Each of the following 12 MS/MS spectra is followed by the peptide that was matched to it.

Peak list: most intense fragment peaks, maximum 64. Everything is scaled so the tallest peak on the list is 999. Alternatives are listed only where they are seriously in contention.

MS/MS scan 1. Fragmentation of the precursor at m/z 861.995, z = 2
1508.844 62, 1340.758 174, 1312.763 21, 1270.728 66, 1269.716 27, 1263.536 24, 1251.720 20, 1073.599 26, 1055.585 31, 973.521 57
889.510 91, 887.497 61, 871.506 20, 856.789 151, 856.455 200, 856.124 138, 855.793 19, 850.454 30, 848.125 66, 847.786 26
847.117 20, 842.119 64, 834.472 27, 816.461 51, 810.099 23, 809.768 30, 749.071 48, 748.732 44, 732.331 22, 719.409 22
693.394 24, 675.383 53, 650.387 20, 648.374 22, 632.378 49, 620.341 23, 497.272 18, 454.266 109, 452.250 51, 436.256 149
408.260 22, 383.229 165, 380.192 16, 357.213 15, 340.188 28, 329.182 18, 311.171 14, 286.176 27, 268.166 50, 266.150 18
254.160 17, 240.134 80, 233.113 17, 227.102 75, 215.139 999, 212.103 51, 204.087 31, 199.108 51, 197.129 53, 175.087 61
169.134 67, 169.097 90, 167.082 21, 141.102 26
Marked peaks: y2 +PV 215.139, y3 +A 286.176, y4 +P 383.229, y7 +PVA 650.387, y9 +PS 834.472, b4 454.266, b7 +PAA 693.394, b9 +PV 889.510, b11 +PS 1073.599, b13 +PV 1269.716, b14 +A 1340.758, b15²⁺ +P 719.409, b16 +A 1508.844, y2-H2O 197.129, y3-H2O 268.166, y9-H2O 816.461, b2-H2O 240.134, b4-H2O 436.256, b7-H2O 675.383, b9-H2O 871.506, b11-H2O 1055.585, b13-H2O 1251.720, a14 1312.763, int. PA-CO 141.102, int. PA 169.097, int. PAP 266.150, int. PSPVA 452.250
Assignment: EKPVPAAPVPSPVAPAPV (fairly confident, 90%)

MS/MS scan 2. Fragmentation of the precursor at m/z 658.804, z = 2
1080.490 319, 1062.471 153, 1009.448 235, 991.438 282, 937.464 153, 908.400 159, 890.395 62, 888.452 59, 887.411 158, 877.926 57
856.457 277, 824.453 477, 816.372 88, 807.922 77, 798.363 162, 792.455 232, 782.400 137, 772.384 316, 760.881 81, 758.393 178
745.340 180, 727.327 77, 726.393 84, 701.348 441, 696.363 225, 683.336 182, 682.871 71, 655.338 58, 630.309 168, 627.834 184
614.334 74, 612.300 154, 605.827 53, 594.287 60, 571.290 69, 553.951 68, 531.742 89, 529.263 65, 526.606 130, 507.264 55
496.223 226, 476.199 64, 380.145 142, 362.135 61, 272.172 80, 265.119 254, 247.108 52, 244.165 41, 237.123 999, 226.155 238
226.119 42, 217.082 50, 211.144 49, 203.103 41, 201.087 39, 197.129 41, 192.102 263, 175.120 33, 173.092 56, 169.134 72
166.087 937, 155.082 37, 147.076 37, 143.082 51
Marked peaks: y1 +F 166.087, y2 +A 237.123, y9 937.464, b2 +YT 265.119, b3 +D 380.145, b8 908.400, b9 +T 1009.448, b10 +A 1080.490, b2-H2O 247.108, b3-H2O 362.135, b8-H2O 890.395, b9-H2O 991.438, b9-H2O²⁺ 496.223, b10-H2O 1062.471, b10-H2O²⁺ 531.742, int. AA 143.082, int. TA-H2O 155.082, int. TA 173.092, int. TD 217.082, int. PK 226.155, int. PKSSE 529.263, int. PKSSET 630.309
Assignment: YTDPKSSETAAF (confident, 99%)

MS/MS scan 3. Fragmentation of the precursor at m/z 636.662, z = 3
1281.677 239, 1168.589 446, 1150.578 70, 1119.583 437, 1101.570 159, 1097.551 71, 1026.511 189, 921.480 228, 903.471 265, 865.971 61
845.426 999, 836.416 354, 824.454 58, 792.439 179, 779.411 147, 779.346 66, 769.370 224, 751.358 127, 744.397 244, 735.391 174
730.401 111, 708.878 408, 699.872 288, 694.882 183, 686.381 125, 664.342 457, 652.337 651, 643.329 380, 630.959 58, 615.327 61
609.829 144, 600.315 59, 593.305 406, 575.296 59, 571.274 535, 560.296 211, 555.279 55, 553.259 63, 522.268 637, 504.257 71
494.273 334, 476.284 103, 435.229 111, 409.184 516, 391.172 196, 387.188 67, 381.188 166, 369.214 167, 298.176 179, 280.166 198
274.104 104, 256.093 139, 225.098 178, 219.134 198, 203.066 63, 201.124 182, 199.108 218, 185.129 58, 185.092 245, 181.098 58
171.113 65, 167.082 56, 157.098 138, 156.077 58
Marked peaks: y2 +IS 219.134, b2 +SP 185.092, b4 +SH 409.184, b5 +I 522.268, b6 +A 593.305, b7 +A 664.342, b8 +K 792.439, b9 +E 921.480, b11 +PT 1119.583, b11²⁺ 560.296, b13²⁺ +PS 652.337, b14²⁺ +I 708.878, b15²⁺ +A 744.397, b17²⁺ +SD 845.426, y2-H2O 201.124, b2-H2O 167.082, b4-H2O 391.172, b5-H2O 504.257, b6-H2O 575.296, b9-H2O 903.471, b11-H2O 1101.570, b13-H2O²⁺ 643.329, b14-H2O²⁺ 699.872, b15-H2O²⁺ 735.391, b17-H2O²⁺ 836.416, a2 157.098, a4 381.188, a5 494.273, int. PT-CO 171.113, int. PT-H2O 181.098, int. IA 185.129, int. PT 199.108, int. SD 203.066, int. SH 225.098, int. ASD-H2O 256.093, int. ASD 274.104, int. PSI-H2O 280.166, int. PSI 298.176, int. PSIA 369.214, int. IASD 387.188, int. PSIASD 571.274
Assignment: SPSHIAAKEPTPSIASDIS (confident, 99%)

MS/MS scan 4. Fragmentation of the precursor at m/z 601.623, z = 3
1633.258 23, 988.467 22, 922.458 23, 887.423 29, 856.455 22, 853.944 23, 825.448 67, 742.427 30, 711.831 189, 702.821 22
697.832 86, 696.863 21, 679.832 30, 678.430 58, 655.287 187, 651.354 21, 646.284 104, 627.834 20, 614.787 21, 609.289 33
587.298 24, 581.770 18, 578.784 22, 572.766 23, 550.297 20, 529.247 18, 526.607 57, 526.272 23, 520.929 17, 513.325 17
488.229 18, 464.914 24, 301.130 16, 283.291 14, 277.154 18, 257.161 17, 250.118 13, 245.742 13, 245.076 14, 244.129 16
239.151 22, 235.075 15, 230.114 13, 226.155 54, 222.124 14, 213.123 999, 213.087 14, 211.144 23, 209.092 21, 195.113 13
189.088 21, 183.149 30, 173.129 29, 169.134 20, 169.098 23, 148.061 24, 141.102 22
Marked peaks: y2 +PP 213.123, b2 +KQ 257.161, b4 +C[+57.0215]A 488.229, b5 +V 587.298, b7 +YH 887.423, b8 +T 988.467, b10²⁺ +SS 581.770, b11²⁺ +M[+15.9949] 655.287, b12²⁺ +L 711.831, y2-H2O 195.113, b2-H2O 239.151, b9-H2O²⁺ 529.247, b10-H2O²⁺ 572.766, b11-H2O²⁺ 646.284, b12-H2O²⁺ 702.821, int. PA-CO 141.102, int. PA 169.098, int. LP-CO 183.149, int. TS 189.088, int. LP 211.144, int. SM[+15.9949] 235.075, int. YH 301.130
Assignment: KQC[+57.0215]AVYHTSSM[+15.9949]LPAPP (confident, 99%)

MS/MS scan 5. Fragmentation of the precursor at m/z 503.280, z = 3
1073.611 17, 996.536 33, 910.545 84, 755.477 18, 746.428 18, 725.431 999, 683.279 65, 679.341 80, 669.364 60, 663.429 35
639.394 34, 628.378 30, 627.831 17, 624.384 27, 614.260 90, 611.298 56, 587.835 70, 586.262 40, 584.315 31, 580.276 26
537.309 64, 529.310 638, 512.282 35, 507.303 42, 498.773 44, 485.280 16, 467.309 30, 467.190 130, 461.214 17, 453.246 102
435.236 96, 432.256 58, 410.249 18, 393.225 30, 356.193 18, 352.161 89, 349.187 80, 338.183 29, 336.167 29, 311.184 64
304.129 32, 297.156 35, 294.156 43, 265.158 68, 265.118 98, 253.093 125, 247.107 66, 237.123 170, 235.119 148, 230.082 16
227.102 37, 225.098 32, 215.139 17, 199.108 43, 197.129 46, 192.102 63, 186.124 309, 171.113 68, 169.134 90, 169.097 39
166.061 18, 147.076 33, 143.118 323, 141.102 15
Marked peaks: y4 432.256, y5 +P 529.310, y5²⁺ 265.158, y6 +V 628.378, y7 +P 725.431, y9 +GK 910.545, y10 +Y 1073.611, y10²⁺ 537.309, y11²⁺ +T 587.835, y12²⁺ +Y 669.364, b2 +GL 171.113, y5-NH3 512.282, b5-H2O 580.276, a2 143.118, int. PV-CO 169.134, int. GK 186.124, int. PV 197.129, int. YT-CO 237.123, int. YT-H2O 247.107, int. YT 265.118, int. PGR 311.184, int. YGK 349.187, int. VPGR 410.249, int. PVPGR 507.303
Assignment: GLYTYGKPVPGRVT (confident, 99%)

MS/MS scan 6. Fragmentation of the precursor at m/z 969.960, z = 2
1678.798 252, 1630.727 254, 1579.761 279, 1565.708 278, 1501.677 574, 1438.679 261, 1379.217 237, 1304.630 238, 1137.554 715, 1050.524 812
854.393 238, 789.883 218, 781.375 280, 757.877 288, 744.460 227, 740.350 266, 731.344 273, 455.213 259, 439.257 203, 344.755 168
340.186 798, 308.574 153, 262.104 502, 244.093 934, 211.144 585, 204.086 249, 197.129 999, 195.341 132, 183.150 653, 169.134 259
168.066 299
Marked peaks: y2 +QD 262.104, y9 1050.524, y10 +S 1137.554, b2 +VP 197.129, b4 +LE 439.257, b14²⁺ 789.883, y2-H2O 244.093, y14-CH4SO 1565.708, y15-CH4SO 1678.798, a2 169.134, int. PL-CO 183.150, int. PL 211.144, int. PLE 340.186, int. PLED 455.213
Assignment: VPLEDTM[+15.9949]SPRTSFTVQD (fairly confident, 90%)

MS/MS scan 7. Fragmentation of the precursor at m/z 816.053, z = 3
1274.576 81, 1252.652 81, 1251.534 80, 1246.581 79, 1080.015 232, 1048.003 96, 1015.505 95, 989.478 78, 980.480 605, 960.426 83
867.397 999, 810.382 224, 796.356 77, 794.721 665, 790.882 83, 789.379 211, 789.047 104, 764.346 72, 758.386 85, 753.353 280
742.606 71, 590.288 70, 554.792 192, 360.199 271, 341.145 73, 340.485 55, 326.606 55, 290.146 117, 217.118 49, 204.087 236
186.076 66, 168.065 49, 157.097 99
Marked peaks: y3 +NRA 360.199, y5 +TE 590.288, y6 +Y 753.353, y7 +N 867.397, y8 +I 980.480, y9²⁺ +K 554.792, b2 +GV 157.097, b9 960.426, b12 +FSG 1251.534, b8-NH3 796.356, b13-CH4SO 1274.576, prec-CH4SO³⁺ 794.721, prec-NH3³⁺ 810.382
Assignment: GVEAARDNM[+15.9949]FSGSKINYTENRA (fairly confident, 90%)

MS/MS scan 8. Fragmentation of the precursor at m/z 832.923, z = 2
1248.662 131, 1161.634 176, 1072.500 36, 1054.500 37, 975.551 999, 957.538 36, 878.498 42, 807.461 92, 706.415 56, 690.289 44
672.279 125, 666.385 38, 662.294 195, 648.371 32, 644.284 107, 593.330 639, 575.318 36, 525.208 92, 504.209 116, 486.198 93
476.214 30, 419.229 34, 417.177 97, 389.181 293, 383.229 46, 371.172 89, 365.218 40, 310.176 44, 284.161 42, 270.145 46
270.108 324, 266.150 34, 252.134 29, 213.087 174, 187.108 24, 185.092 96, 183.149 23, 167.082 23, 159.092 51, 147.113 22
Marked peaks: y1 +K 147.113, y2 +Y 310.176, y5 +PSV 593.330, y6 +L 706.415, y7 +T 807.461, y8 +A 878.498, y9 +P 975.551, y10 +W 1161.634, y11 +S 1248.662, b2 +PD 213.087, b3 +G 270.108, b4 +F 417.177, b5 +S 504.209, b6 +W 690.289, y5-H2O 575.318, y9-H2O 957.538, b5-H2O 486.198, b6-H2O 672.279, b10-H2O 1054.500, a2 185.092, a4 389.181, a5 476.214, a6 662.294, int. SV 187.108, int. PAT-H2O 252.134, int. PSV-H2O 266.150, int. PAT 270.145, int. PSV 284.161, int. SWP 371.172, int. PATL 383.229, imm W 159.092
Assignment: PDGFSWPATLPSVYK (confident, 99%)

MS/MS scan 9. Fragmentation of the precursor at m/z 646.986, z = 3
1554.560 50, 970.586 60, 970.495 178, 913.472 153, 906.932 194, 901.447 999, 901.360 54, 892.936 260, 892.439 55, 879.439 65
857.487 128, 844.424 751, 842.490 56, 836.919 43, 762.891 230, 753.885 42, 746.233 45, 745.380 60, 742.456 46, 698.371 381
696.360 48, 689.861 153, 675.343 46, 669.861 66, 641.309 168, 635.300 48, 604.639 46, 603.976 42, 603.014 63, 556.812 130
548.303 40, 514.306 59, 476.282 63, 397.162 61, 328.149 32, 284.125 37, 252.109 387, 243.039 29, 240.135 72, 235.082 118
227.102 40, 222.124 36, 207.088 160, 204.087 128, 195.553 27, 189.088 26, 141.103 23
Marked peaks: y9²⁺ 556.812, y11²⁺ +PE 669.861, y12²⁺ +G 698.371, y13²⁺ +E 762.891, y14²⁺ +Y 844.424, y15²⁺ +N 901.447, b2 +HN 252.109, y7-NH3 857.487, y9-NH3²⁺ 548.303, y12-NH3²⁺ 689.861, y13-H2O²⁺ 753.885, y15-H2O²⁺ 892.439, y15-NH3²⁺ 892.936, b2-NH3 235.082, b3-H2O 397.162, prec-NH3³⁺ 641.309, int. TS 189.088, int. PE 227.102, int. EGP 284.125, int. PET 328.149
Assignment: HNYEGPETHTSLRRLE (fairly confident, 90%)

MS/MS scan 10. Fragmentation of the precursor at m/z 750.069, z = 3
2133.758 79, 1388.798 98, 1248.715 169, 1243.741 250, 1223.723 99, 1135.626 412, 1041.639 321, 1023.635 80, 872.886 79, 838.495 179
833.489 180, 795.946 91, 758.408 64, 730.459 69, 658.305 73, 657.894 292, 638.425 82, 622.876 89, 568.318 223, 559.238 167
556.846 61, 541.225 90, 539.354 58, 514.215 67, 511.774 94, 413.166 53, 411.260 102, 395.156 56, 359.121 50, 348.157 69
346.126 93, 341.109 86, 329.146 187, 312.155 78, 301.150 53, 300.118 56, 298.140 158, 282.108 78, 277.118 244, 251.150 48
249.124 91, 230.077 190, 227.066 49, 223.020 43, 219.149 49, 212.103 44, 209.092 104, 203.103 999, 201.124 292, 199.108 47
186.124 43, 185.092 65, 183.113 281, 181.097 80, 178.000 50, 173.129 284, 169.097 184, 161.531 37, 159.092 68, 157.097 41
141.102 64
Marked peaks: y2 +PS 203.103, y7 833.489, y11 1243.741, y12²⁺ +A 657.894, y14²⁺ +FE 795.946, b2 +VT 201.124, b5 +EDN 559.238, b6 +V 658.305, y2-H2O 185.092, b2-H2O 183.113, b3-H2O 312.155, b5-H2O 541.225, a2 173.129, int. EAP 298.140, int. DNV 329.146, int. EDN-H2O 341.109, int. TED 346.126, int. FEA 348.157, int. EDN 359.121, int. PTLV 411.260, int. PTLVK 539.354, int. PTLVKV 638.425
Assignment: VTEDNVFEAPTLVKVFKQPS (fairly confident, 90%)

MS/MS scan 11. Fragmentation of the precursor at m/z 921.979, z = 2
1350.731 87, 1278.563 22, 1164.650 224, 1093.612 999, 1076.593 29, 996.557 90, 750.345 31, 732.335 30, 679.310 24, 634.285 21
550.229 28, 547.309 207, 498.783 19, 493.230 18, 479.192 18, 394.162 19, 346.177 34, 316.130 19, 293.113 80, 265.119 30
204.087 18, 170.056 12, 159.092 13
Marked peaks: y9 996.557, y9²⁺ 498.783, y10 +P 1093.612, y10²⁺ 547.309, y11 +A 1164.650, y12 +W 1350.731, b4 493.230, b5 +W 679.310, b6 +A 750.345, y10-NH3 1076.593, b3-H2O 346.177, b6-H2O 732.335, int. TY 265.119, int. YE 293.113, int. EW 316.130, int. TYE 394.162, int. YEW 479.192, int. YEWA 550.229, imm W 159.092
Assignment: VTYEWAPPVQNQALAR (fairly confident, 90%)

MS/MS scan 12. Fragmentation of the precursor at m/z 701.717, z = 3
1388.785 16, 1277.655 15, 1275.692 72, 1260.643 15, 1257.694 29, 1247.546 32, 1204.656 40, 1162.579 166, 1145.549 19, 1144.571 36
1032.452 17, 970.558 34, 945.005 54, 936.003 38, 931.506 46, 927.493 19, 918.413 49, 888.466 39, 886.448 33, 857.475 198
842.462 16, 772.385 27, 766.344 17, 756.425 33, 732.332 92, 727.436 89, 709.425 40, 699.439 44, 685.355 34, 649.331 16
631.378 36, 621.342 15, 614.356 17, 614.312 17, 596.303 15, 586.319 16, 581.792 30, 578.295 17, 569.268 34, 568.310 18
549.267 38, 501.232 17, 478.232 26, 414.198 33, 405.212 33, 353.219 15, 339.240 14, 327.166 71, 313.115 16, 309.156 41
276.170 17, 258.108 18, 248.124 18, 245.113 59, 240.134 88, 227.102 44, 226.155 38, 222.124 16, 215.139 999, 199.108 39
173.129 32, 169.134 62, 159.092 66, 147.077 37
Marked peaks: y2 +PV 215.139, b2 +[-17.0265]-QK 240.134, b3 +S 327.166, b4 +S 414.198, b5 +S 501.232, b6 +I 614.312, b7 +A 685.355, b8 +S 772.385, b11 +FKD 1162.579, b11²⁺ 581.792, b17²⁺ 888.466, b18²⁺ +L 945.005, b2-H2O 222.124, b3-H2O 309.156, b6-H2O 596.303, b11-H2O 1144.571, b11-NH3 1145.549, b18-H2O²⁺ 936.003, a6 586.319, int. PK 226.155, int. FK 276.170, int. PKI 339.240, int. SFKD 478.232, int. PKISTS 614.356
Assignment: [-17.0265]-QKSSSIASFKDPKISTSLPV (confident, 99%)

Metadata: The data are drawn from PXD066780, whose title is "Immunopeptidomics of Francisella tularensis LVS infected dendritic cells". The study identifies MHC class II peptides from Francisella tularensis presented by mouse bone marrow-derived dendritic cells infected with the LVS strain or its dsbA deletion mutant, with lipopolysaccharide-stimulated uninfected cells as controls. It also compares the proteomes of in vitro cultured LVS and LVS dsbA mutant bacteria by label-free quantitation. Data were acquired on peptides that had not been treated with a protease. MS/MS acquired on Q Exactive.